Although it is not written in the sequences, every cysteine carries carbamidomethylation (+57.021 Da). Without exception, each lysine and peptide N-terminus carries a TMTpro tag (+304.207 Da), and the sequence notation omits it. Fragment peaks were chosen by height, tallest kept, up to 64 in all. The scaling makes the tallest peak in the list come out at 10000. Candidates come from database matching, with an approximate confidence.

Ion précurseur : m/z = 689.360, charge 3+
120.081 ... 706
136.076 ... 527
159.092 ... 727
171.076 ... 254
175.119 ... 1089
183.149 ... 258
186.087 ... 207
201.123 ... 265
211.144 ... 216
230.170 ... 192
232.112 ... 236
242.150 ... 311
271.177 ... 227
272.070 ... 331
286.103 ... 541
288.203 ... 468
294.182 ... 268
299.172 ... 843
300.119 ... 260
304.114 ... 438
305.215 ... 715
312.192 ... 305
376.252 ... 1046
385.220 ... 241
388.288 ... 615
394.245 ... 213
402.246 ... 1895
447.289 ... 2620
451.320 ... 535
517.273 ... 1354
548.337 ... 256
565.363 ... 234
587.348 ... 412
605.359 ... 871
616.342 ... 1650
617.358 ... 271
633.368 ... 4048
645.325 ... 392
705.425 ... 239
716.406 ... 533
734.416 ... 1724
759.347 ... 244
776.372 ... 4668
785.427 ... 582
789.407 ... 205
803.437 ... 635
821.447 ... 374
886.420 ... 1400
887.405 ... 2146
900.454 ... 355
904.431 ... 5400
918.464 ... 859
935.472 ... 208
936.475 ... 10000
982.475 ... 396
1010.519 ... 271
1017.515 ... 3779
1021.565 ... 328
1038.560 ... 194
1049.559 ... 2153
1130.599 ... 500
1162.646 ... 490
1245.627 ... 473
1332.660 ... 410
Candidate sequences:
  AAWTSDIIQCVDNIR (very strong)
Modified residues: only the fixed ones; Calculated monoisotopic mass: 2065.0587 Da; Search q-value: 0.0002; From protein: Ras-specific guanine nucleotide-releasing factor 1 (Rasgrf1, P28818); Location: 571-585
Peaks accounted for:
120.081 ... 706 [?]
136.076 ... 527 [?]
159.092 ... 727 [W immonium]
171.076 ... 254 [?]
175.119 ... 1089 [y1]
183.149 ... 258 [?]
186.087 ... 207 [?]
201.123 ... 265 [?]
211.144 ... 216 [?]
230.170 ... 192 [?]
232.112 ... 236 [?]
242.150 ... 311 [internal-IQ]
271.177 ... 227 [y2-NH3]
272.070 ... 331 [?]
286.103 ... 541 [internal-TSD-H2O]
288.203 ... 468 [y2]
294.182 ... 268 [?]
299.172 ... 843 [?]
300.119 ... 260 [?]
304.114 ... 438 [internal-TSD]
305.215 ... 715 [intact tag]
312.192 ... 305 [?]
376.252 ... 1046 [b1]
385.220 ... 241 [y3-NH3]
388.288 ... 615 [?]
394.245 ... 213 [?]
402.246 ... 1895 [y3]
447.289 ... 2620 [b2]
451.320 ... 535 [?]
517.273 ... 1354 [y4]
548.337 ... 256 [?]
565.363 ... 234 [?]
587.348 ... 412 [?]
605.359 ... 871 [?]
616.342 ... 1650 [y5]
617.358 ... 271 [?]
633.368 ... 4048 [b3]
645.325 ... 392 [?]
705.425 ... 239 [?]
716.406 ... 533 [b4-H2O]
734.416 ... 1724 [b4]
759.347 ... 244 [y6-NH3]
776.372 ... 4668 [y6]
785.427 ... 582 [?]
789.407 ... 205 [?]
803.437 ... 635 [b5-H2O]
821.447 ... 374 [b5]
886.420 ... 1400 [y7-H2O]
887.405 ... 2146 [y7-NH3]
900.454 ... 355 [?]
904.431 ... 5400 [y7]
918.464 ... 859 [b6-H2O]
935.472 ... 208 [?]
936.475 ... 10000 [b6]
982.475 ... 396 [?]
1010.519 ... 271 [?]
1017.515 ... 3779 [y8]
1021.565 ... 328 [a7]
1038.560 ... 194 [?]
1049.559 ... 2153 [b7]
1130.599 ... 500 [y9]
1162.646 ... 490 [b8]
1245.627 ... 473 [y10]
1332.660 ... 410 [y11]

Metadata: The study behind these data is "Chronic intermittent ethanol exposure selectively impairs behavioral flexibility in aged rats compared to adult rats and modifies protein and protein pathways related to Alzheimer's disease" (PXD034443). The sample is from Rattus norvegicus. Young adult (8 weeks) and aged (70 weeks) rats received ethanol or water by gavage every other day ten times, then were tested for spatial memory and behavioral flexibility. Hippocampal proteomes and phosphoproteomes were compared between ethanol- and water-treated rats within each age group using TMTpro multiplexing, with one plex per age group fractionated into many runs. Experimental condition: material: hippocampus; time: young adult (8 weeks old at start); tmt mix: ethanol gavage and water gavage rats; fraction: 3. Proteins were digested with trypsin. The instrument used was Q Exactive HF.